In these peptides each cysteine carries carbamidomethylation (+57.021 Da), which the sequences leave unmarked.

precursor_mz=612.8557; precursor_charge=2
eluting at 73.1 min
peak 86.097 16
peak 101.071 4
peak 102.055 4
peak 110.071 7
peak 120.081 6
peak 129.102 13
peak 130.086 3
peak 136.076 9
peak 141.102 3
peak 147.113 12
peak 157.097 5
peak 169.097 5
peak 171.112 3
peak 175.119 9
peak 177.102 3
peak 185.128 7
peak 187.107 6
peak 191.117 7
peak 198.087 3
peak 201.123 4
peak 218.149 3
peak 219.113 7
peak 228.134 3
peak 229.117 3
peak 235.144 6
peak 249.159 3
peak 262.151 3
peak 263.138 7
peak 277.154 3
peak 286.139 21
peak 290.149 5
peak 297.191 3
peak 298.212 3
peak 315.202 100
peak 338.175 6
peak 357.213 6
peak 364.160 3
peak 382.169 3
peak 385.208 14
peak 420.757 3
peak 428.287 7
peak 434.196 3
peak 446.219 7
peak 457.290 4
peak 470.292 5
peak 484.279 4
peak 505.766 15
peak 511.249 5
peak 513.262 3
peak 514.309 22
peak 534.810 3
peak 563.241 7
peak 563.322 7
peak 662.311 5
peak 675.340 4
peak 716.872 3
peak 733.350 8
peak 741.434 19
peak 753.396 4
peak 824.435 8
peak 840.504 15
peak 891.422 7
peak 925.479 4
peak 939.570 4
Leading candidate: VGEVVQVGPGKR
Match probability: 99%
Alternatives: nothing close
PTMs: none | Monoisotopic mass: 1223.6986 Da | Cleavages seen: 8 of 11 | Neutral mass: 1223.697 Da | Peptide ends: one end was not made by the enzyme
Assignments:
peak 86.097 16 unknown
peak 101.071 4 imm Q
peak 102.055 4 imm E
peak 110.071 7 unknown
peak 120.081 6 unknown
peak 129.102 13 a2
peak 130.086 3 unknown
peak 136.076 9 unknown
peak 141.102 3 unknown
peak 147.113 12 unknown
peak 157.097 5 b2
peak 169.097 5 unknown
peak 171.112 3 unknown
peak 175.119 9 y1
peak 177.102 3 unknown
peak 185.128 7 unknown
peak 187.107 6 unknown
peak 191.117 7 unknown
peak 198.087 3 unknown
peak 201.123 4 unknown
peak 218.149 3 unknown
peak 219.113 7 unknown
peak 228.134 3 unknown
peak 229.117 3 unknown
peak 235.144 6 unknown
peak 249.159 3 unknown
peak 262.151 3 unknown
peak 263.138 7 unknown
peak 277.154 3 unknown
peak 286.139 21 b3
peak 290.149 5 unknown
peak 297.191 3 unknown
peak 298.212 3 unknown
peak 315.202 100 unknown
peak 338.175 6 unknown
peak 357.213 6 a4
peak 364.160 3 unknown
peak 382.169 3 unknown
peak 385.208 14 b4
peak 420.757 3 y8++
peak 428.287 7 unknown
peak 434.196 3 unknown
peak 446.219 7 unknown
peak 457.290 4 y4
peak 470.292 5 y9++
peak 484.279 4 b5
peak 505.766 15 unknown
peak 511.249 5 unknown
peak 513.262 3 unknown
peak 514.309 22 y5
peak 534.810 3 y10++
peak 563.241 7 unknown
peak 563.322 7 y11++
peak 662.311 5 unknown
peak 675.340 4 unknown
peak 716.872 3 unknown
peak 733.350 8 unknown
peak 741.434 19 y7
peak 753.396 4 unknown
peak 824.435 8 unknown
peak 840.504 15 y8
peak 891.422 7 unknown
peak 925.479 4 unknown
peak 939.570 4 y9

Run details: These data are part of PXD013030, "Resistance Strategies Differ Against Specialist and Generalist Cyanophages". Sample details: organism: Synechococcus; treatment: cyanophage infection. Enzyme: trypsin. Acquired on Q Exactive with HCD.